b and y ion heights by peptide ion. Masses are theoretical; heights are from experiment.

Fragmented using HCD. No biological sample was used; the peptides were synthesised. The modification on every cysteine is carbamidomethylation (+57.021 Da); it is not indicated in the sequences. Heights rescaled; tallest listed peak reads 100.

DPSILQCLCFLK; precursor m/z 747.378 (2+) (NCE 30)
m/z 147.113 i 8 ann y1 | m/z 213.087 i 13 ann b2 | m/z 260.197 i 6 ann y2 | m/z 300.119 i 41 ann b3 | m/z 407.265 i 10 ann y3 | m/z 413.203 i 13 ann b4 | m/z 484.738 i 2 ann y7 2+ | m/z 526.287 i 16 ann b5 |
m/z 541.280 i 3 ann y8 2+ | m/z 567.296 i 17 ann y4 | m/z 641.338 i 1 ann y10 2+ | m/z 654.346 i 5 ann b6 | m/z 680.380 i 10 ann y5 | m/z 689.865 i 8 ann y11 2+ | m/z 814.376 i 3 ann b7 | m/z 840.411 i 34 ann y6 |
m/z 927.460 i 2 ann b8 | m/z 968.469 i 47 ann y7 | m/z 1081.553 i 100 ann y8 | m/z 1087.491 i 1 ann b9 | m/z 1194.637 i 16 ann y9 | m/z 1234.559 i 1 ann b10 | m/z 1281.669 i 14 ann y10 | m/z 1347.644 i 1 ann b11

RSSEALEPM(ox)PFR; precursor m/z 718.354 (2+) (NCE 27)
m/z 175.119 i 20 ann y1 | m/z 244.140 i 5 ann b2 | m/z 419.240 i 8 ann y3 | m/z 460.215 i 18 ann b4 | m/z 531.252 i 3 ann b5 | m/z 644.336 i 9 ann b6 | m/z 663.328 i 64 ann y5 | m/z 773.379 i 100 ann b7 |
m/z 976.492 i 6 ann y8 | m/z 1017.467 i 17 ann b9 | m/z 1192.567 i 3 ann y10 | m/z 1261.588 i 7 ann b11 | m/z 1279.599 i 7 ann y11

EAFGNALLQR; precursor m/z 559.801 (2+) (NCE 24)
m/z 175.119 i 25 ann y1 | m/z 201.087 i 43 ann b2 | m/z 303.178 i 47 ann y2 | m/z 348.155 i 9 ann b3 | m/z 357.716 i 4 ann y6 2+ | m/z 386.227 i 4 ann y7 2+ | m/z 405.177 i 3 ann b4 | m/z 416.262 i 83 ann y3 |
m/z 459.761 i 86 ann y8 2+ | m/z 495.280 i 8 ann y9 2+ | m/z 519.220 i 3 ann b5 | m/z 529.346 i 75 ann y4 | m/z 590.257 i 6 ann b6 | m/z 600.383 i 67 ann y5 | m/z 703.341 i 3 ann b7 | m/z 714.426 i 40 ann y6 |
m/z 771.447 i 100 ann y7 | m/z 816.425 i 1 ann b8 | m/z 918.516 i 57 ann y8 | m/z 944.484 i 1 ann b9 | m/z 989.553 i 2 ann y9

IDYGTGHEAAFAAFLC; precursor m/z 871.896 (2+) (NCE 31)
m/z 179.048 i 100 ann y1 | m/z 229.118 i 3 ann b2 | m/z 292.133 i 71 ann y2 | m/z 392.182 i 1 ann b3 | m/z 439.201 i 9 ann y3 | m/z 449.203 i 1 ann b4 | m/z 472.709 i 1 ann b9 2+ | m/z 508.228 i 3 ann b10 2+ |
m/z 510.238 i 1 ann y4 | m/z 581.275 i 1 ann y5 | m/z 581.762 i 9 ann b11 2+ | m/z 617.280 i 11 ann b12 2+ | m/z 652.799 i 3 ann b13 2+ | m/z 726.333 i 1 ann b14 2+ | m/z 728.344 i 1 ann y6 | m/z 744.331 i 9 ann b7 |
m/z 873.374 i 15 ann b8 | m/z 944.411 i 17 ann b9 | m/z 999.460 i 1 ann y9 | m/z 1015.448 i 32 ann b10 | m/z 1162.516 i 23 ann b11 | m/z 1233.553 i 29 ann b12 | m/z 1304.591 i 45 ann b13 | m/z 1451.659 i 15 ann b14 |
m/z 1564.743 i 3 ann b15

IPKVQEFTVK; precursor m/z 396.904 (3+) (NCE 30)
m/z 147.113 i 28 ann y1 | m/z 211.144 i 1 ann b2 | m/z 246.181 i 12 ann y2 | m/z 347.229 i 11 ann y3 | m/z 489.785 i 36 ann y8 2+ | m/z 494.297 i 13 ann y4 | m/z 538.311 i 100 ann y9 2+ | m/z 623.340 i 12 ann y5 |
m/z 751.398 i 27 ann y6 | m/z 850.467 i 75 ann y7 | m/z 978.562 i 16 ann y8

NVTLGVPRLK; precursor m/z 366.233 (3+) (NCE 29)
m/z 147.113 i 3 ann y1 | m/z 214.119 i 9 ann b2 | m/z 257.179 i 25 ann y4 2+ | m/z 260.197 i 2 ann y2 | m/z 306.713 i 4 ann y5 2+ | m/z 315.166 i 1 ann b3 | m/z 335.224 i 11 ann y6 2+ | m/z 391.766 i 11 ann y7 2+ |
m/z 416.298 i 2 ann y3 | m/z 442.290 i 4 ann y8 2+ | m/z 513.351 i 94 ann y4 | m/z 612.419 i 5 ann y5 | m/z 669.441 i 100 ann y6 | m/z 782.525 i 7 ann y7 | m/z 883.572 i 1 ann y8

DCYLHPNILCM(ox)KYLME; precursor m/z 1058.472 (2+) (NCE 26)
m/z 276.065 i 21 ann b2 | m/z 279.101 i 21 ann y2 | m/z 439.128 i 49 ann b3 | m/z 552.212 i 17 ann b4 | m/z 555.248 i 13 ann y4 | m/z 683.343 i 15 ann y5 | m/z 689.271 i 100 ann b5 | m/z 781.352 i 5 ann b12 2+ |
m/z 782.870 i 18 ann y12 2+ | m/z 830.379 i 8 ann y6 | m/z 862.883 i 58 ann b13 2+ | m/z 900.367 i 6 ann b7 | m/z 919.425 i 77 ann b14 2+ | m/z 984.946 i 36 ann b15 2+ | m/z 990.409 i 10 ann y7 | m/z 1000.959 i 9 ann y15 2+ |
m/z 1013.451 i 40 ann b8 | m/z 1103.493 i 10 ann y8 | m/z 1126.535 i 46 ann b9 | m/z 1216.577 i 7 ann y9 | m/z 1286.566 i 22 ann b10 | m/z 1427.673 i 47 ann y11 | m/z 1433.601 i 25 ann b11 | m/z 1561.696 i 11 ann b12 |
m/z 1564.732 i 17 ann y12

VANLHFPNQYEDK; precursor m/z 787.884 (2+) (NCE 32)
m/z 147.113 i 22 ann y1 | m/z 171.113 i 31 ann b2 | m/z 262.140 i 37 ann y2 | m/z 285.156 i 52 ann b3 | m/z 535.299 i 30 ann b5 | m/z 589.267 i 22 ann y9 2+ | m/z 682.367 i 33 ann b6 | m/z 893.400 i 100 ann y7 |
m/z 1040.468 i 56 ann y8 | m/z 1177.527 i 32 ann y9

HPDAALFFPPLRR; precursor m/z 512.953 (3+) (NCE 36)
m/z 175.119 i 53 ann y1 | m/z 235.119 i 44 ann b2 | m/z 271.182 i 9 ann y4 2+ | m/z 319.708 i 53 ann y5 2+ | m/z 331.220 i 2 ann y2 | m/z 350.146 i 1 ann b3 | m/z 393.243 i 14 ann y6 2+ | m/z 421.183 i 3 ann b4 |
m/z 444.304 i 2 ann y3 | m/z 466.777 i 11 ann y7 2+ | m/z 492.220 i 10 ann b5 | m/z 523.319 i 13 ann y8 2+ | m/z 541.357 i 28 ann y4 | m/z 558.837 i 11 ann y9 2+ | m/z 594.356 i 94 ann y10 2+ | m/z 605.304 i 22 ann b6 |
m/z 638.410 i 66 ann y5 | m/z 651.870 i 52 ann y11 2+ | m/z 681.870 i 1 ann b12 2+ | m/z 700.396 i 100 ann y12 2+ | m/z 752.373 i 15 ann b7 | m/z 785.478 i 15 ann y6 | m/z 899.441 i 3 ann b8 | m/z 932.547 i 15 ann y7 |
m/z 1045.630 i 3 ann y8 | m/z 1116.668 i 1 ann y9

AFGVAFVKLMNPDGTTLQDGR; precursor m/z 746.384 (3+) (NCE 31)
m/z 175.119 i 17 ann y1 | m/z 219.113 i 81 ann b2 | m/z 232.140 i 99 ann y2 | m/z 276.134 i 100 ann b3 | m/z 347.167 i 48 ann y3 | m/z 375.203 i 39 ann b4 | m/z 424.217 i 14 ann y8 2+ | m/z 446.240 i 4 ann b5 |
m/z 475.226 i 35 ann y4 | m/z 530.257 i 52 ann y10 2+ | m/z 588.310 i 33 ann y5 | m/z 593.308 i 8 ann b6 | m/z 689.358 i 39 ann y6 | m/z 692.377 i 14 ann b7 | m/z 724.374 i 7 ann b14 2+ | m/z 773.388 i 27 ann y14 2+ |
m/z 790.405 i 13 ann y7 | m/z 820.472 i 5 ann b8 | m/z 822.922 i 17 ann y15 2+ | m/z 847.427 i 77 ann y8 | m/z 896.457 i 29 ann y16 2+ | m/z 931.975 i 36 ann y17 2+ | m/z 933.556 i 14 ann b9 | m/z 962.454 i 30 ann y9 |
m/z 981.509 i 6 ann y18 2+ | m/z 1010.020 i 32 ann y19 2+ | m/z 1059.506 i 92 ann y10 | m/z 1173.549 i 36 ann y11 | m/z 1178.639 i 16 ann b11 | m/z 1304.590 i 22 ann y12 | m/z 1417.674 i 16 ann y13

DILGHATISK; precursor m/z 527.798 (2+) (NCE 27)
m/z 147.113 i 41 ann y1 | m/z 229.118 i 68 ann b2 | m/z 234.145 i 17 ann y2 | m/z 342.202 i 12 ann b3 | m/z 357.201 i 20 ann y7 2+ | m/z 413.743 i 100 ann y8 2+ | m/z 448.277 i 9 ann y4 | m/z 470.285 i 18 ann y9 2+ |
m/z 656.373 i 21 ann y6 | m/z 708.367 i 12 ann b7 | m/z 713.394 i 78 ann y7 | m/z 821.452 i 11 ann b8 | m/z 826.478 i 59 ann y8

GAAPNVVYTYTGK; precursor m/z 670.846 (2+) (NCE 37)
m/z 129.066 i 75 ann b2 | m/z 147.113 i 17 ann y1 | m/z 200.103 i 19 ann b3 | m/z 204.134 i 53 ann y2 | m/z 297.156 i 3 ann b4 | m/z 305.182 i 100 ann y3 | m/z 366.682 i 1 ann y6 2+ | m/z 468.245 i 62 ann y4 |
m/z 510.267 i 5 ann b6 | m/z 569.293 i 68 ann y5 | m/z 571.298 i 10 ann y10 2+ | m/z 609.336 i 1 ann b7 | m/z 732.356 i 97 ann y6 | m/z 831.425 i 67 ann y7 | m/z 930.493 i 28 ann y8 | m/z 1044.536 i 25 ann y9 |
m/z 1141.589 i 11 ann y10 | m/z 1212.626 i 1 ann y11

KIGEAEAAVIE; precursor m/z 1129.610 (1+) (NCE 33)
m/z 148.060 i 1 ann y1 | m/z 242.186 i 6 ann b2 | m/z 261.145 i 7 ann y2 | m/z 299.208 i 5 ann b3 | m/z 428.250 i 18 ann b4 | m/z 499.287 i 28 ann b5 | m/z 699.367 i 53 ann b7 | m/z 770.404 i 100 ann b8 |
m/z 869.473 i 92 ann b9 | m/z 982.557 i 29 ann b10